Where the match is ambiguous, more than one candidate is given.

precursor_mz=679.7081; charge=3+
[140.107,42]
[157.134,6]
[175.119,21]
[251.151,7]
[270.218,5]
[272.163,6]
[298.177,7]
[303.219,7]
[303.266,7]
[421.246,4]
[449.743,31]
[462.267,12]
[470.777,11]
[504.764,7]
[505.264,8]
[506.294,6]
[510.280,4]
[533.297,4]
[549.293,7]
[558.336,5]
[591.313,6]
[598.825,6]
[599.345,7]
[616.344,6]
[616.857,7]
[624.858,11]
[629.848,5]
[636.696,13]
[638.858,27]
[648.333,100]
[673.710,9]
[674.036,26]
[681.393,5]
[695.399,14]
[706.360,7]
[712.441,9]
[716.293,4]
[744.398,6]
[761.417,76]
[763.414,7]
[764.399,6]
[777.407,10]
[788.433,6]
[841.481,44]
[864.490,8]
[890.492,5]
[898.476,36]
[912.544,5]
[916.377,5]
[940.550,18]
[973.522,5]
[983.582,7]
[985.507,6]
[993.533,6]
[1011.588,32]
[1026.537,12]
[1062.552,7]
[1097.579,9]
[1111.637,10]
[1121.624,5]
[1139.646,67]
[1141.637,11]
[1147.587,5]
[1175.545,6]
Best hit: ETRLVLEVAQHLGESTVR
Assignment confidence: 0.99
Mass error: +0.5 ppm; Share of listed intensity explained: 72%; Bonds covered: 11 of 17; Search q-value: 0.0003; Protein's organism: Homo sapiens; Order not fixed by the main ion series: T2-L6, S15-V17
Explained peaks: 175.119 -> y1; 251.151 -> int HL; 421.246 -> b7++; 449.743 -> y8++; 462.267 -> y4; 470.777 -> b8++; 504.764 -> y9-H2O++; 505.264 -> y9-NH3++; 506.294 -> b9++; 549.293 -> y10++; 591.313 -> y5; 598.825 -> y11++; 629.848 -> b11-H2O++; 636.696 -> y17+++; 638.858 -> b11++; 648.333 -> y6; 673.710 -> precursor-H2O+++; 674.036 -> precursor-NH3+++; 695.399 -> b12++; 712.441 -> b6; 744.398 -> y7-NH3; 761.417 -> y7; 788.433 -> b14++; 841.481 -> b7; 898.476 -> y8; 940.550 -> b8; 1011.588 -> b9; 1026.537 -> y9; 1097.579 -> y10; 1121.624 -> b10-H2O; 1139.646 -> b10

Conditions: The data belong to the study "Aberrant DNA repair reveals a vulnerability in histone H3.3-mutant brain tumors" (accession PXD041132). The analysed material came from Homo sapiens. The proteins underwent trypsin digestion. Instrument: Q Exactive HF; fragmentation: HCD.